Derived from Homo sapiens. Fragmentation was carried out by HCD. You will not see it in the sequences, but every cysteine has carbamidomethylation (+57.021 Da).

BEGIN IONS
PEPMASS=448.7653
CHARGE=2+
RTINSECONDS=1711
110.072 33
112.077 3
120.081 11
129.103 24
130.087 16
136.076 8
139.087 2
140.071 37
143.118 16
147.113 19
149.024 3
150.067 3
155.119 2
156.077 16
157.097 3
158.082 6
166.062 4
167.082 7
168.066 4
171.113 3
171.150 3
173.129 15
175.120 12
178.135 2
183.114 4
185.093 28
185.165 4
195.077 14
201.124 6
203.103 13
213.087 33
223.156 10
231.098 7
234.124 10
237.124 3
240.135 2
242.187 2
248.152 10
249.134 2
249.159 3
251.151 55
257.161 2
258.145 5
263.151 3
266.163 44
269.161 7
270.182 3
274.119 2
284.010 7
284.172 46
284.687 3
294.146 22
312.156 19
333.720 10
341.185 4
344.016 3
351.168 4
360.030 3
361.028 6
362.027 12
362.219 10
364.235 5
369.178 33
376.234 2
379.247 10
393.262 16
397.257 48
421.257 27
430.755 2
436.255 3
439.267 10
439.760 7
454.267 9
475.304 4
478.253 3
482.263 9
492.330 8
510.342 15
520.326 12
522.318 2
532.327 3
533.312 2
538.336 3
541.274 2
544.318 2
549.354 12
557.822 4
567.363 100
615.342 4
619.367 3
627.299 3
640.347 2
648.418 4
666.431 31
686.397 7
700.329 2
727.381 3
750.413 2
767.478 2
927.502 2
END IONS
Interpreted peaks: 147.11 (y1 +K); 284.17 (y2 +H); 397.26 (y3 +L); 510.34 (y4 +I); 567.36 (y5 +G); 666.43 (y6 +V); 333.72 (y6++); 767.48 (y7 +T); 231.10 (b2 +ET); 750.41 (b7); 129.10 (y1-H2O); 130.09 (y1-NH3); 266.16 (y2-H2O); 379.25 (y3-H2O); 492.33 (y4-H2O); 213.09 (b2-H2O); 312.16 (b3-H2O); 369.18 (b4-H2O); 482.26 (b5-H2O); 203.10 (a2); 439.76 (precursor-H2O++); 143.12 (internal GI-CO); 157.10 (internal VG); 171.11 (internal GI); 173.13 (internal TV-CO); 183.11 (internal TV-H2O); 201.12 (internal TV); 223.16 (internal LH-CO); 240.14 (internal TVG-H2O); 251.15 (internal LH); 258.15 (internal TVG); 270.18 (internal VGI); 364.24 (internal ILH); 421.26 (internal GILH); 110.07 (Imm-H)
Proposed peptide: ETVGILHK - almost certain
Modified residues: none | Elemental formula: C40H69N11O12 | Precursor mass error: +3.7 ppm | Cleavages seen: 7 of 7 | Source protein: GRAM domain-containing protein 2B (GRAMD2B, Q96HH9) | Position in protein: 327-334 | Species: Homo sapiens | Observed mass: 895.516 Da | Residues the ladder does not order: none